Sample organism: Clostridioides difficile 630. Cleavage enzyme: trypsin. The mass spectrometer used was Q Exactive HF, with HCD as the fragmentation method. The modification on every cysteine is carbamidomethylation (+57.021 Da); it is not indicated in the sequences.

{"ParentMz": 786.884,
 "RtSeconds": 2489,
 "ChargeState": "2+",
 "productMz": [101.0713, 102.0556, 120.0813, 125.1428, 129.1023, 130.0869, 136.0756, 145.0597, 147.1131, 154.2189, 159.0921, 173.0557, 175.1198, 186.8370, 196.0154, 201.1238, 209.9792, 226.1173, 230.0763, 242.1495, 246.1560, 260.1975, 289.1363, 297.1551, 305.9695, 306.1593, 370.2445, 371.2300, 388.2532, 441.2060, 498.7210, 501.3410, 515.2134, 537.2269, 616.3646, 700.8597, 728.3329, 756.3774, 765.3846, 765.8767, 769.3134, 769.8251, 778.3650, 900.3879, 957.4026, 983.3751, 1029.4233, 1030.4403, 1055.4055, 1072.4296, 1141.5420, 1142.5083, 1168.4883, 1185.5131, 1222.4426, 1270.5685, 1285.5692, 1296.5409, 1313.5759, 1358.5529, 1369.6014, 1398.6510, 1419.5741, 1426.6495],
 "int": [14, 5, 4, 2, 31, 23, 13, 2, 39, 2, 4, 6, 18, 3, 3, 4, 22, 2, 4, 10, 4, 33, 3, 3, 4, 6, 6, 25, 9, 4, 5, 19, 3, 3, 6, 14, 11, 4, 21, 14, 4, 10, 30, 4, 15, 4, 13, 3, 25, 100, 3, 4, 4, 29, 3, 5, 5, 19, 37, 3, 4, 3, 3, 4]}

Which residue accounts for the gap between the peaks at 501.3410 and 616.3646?
Gap of 115.0236 observed, consistent with residue mass 115.0269 for aspartate (D).

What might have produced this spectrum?
- [+43.0058]-EGIRNDNDDIQIK [90%]

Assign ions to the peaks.
101.07 [Imm-Q], 102.06 [Imm-E], 129.10 [y1-H2O], 130.09 [y1-NH3], 145.06 [a1], 147.11 [y1], 173.06 [b1], 230.08 [b2], 242.15 [internal IQ], 260.20 [y2], 370.24 [y3-H2O], 371.23 [y3-NH3], 388.25 [y3], 501.34 [y4], 616.36 [y5], 700.86 [y12++], 728.33 [b6], 778.37 [prec-NH3++], 957.40 [b8], 1055.41 [b9-NH3], 1072.43 [b9], 1168.49 [b10-NH3], 1185.51 [b10], 1285.57 [a11], 1296.54 [b11-NH3], 1313.58 [b11], 1426.65 [b12]

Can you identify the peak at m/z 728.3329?
The ion observed at m/z 728.3329 is b6. It represents the first 6 residues (EGIRND), charge 1+.